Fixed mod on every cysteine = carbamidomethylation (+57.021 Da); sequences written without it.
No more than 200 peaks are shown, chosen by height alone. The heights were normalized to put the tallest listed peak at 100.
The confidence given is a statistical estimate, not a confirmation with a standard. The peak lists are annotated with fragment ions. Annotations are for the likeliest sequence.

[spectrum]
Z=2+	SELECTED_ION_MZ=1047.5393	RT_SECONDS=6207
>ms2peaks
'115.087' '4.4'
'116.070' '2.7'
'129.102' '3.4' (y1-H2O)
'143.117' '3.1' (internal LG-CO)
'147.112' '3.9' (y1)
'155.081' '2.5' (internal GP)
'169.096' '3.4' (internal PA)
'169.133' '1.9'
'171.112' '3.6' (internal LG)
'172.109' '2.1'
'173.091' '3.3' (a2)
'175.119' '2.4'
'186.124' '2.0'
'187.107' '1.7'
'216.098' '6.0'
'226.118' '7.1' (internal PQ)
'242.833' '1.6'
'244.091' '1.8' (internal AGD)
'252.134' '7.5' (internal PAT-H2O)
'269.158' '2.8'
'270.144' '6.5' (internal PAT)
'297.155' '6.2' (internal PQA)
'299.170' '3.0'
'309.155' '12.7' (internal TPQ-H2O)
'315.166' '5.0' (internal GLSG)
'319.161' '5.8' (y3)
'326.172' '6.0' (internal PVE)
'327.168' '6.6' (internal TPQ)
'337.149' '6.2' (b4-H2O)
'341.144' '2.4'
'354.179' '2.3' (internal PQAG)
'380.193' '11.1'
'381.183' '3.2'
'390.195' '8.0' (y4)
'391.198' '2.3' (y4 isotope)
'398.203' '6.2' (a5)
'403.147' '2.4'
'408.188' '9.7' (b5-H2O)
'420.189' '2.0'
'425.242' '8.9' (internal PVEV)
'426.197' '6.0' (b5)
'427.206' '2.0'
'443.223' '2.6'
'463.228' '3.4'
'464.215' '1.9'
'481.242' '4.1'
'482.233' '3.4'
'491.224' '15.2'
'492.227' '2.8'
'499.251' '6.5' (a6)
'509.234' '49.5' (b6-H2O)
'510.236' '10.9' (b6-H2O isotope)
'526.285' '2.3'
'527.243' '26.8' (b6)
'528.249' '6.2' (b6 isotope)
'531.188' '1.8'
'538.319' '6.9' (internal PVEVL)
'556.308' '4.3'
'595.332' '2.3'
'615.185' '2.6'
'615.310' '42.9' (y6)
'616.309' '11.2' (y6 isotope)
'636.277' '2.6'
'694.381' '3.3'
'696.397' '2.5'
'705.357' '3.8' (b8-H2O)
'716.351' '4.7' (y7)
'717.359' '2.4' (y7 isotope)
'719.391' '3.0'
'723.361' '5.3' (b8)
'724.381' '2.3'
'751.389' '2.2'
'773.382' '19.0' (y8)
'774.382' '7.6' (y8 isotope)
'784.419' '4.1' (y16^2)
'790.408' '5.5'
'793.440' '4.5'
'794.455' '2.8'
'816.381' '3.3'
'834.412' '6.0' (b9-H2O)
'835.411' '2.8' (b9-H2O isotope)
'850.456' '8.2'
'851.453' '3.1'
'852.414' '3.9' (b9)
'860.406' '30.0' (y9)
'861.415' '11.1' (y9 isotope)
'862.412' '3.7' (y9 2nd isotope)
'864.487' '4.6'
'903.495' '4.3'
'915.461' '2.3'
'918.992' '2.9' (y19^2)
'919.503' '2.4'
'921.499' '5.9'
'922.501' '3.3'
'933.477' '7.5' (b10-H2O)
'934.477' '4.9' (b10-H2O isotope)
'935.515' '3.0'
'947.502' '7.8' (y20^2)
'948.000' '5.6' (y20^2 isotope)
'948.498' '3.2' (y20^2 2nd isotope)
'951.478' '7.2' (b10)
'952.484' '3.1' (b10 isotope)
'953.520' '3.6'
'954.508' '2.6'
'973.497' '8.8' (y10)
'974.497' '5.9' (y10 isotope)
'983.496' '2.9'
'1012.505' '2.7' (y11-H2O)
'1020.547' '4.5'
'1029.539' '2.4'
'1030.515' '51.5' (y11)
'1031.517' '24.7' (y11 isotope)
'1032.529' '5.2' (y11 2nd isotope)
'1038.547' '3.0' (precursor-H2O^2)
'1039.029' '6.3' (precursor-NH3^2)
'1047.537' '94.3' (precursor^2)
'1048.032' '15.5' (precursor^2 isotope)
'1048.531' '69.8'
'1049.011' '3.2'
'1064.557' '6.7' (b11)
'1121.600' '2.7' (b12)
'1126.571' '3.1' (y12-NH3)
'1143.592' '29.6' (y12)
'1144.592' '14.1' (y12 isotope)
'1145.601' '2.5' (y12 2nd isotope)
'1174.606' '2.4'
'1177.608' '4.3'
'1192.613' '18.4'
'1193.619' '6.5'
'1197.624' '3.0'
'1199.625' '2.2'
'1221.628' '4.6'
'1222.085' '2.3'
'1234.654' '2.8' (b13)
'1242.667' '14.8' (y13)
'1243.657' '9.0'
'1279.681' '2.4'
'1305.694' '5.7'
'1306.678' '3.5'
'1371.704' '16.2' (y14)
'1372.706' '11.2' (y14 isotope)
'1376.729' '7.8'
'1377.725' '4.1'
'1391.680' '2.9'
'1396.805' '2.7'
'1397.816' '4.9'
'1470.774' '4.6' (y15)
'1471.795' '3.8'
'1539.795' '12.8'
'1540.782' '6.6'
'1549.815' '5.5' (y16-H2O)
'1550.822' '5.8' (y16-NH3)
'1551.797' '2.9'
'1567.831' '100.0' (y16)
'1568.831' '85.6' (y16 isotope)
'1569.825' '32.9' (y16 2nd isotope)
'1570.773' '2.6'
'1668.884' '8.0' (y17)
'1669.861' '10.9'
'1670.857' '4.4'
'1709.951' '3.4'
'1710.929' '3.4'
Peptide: EAGPATPVEVLGLSGTPQAGDK, probability 99%
Mods: none
Cleavages seen: 17 of 21
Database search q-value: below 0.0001
Neutral mass: 2093.064 Da

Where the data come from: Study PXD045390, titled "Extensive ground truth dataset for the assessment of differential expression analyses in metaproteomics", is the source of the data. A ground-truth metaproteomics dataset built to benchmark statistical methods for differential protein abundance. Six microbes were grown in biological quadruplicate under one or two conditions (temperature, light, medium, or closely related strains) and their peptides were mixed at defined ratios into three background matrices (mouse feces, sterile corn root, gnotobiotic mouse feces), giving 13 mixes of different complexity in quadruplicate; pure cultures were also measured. Protease used: trypsin. Acquisition details: instrument Orbitrap Exploris 480, fragmentation HCD.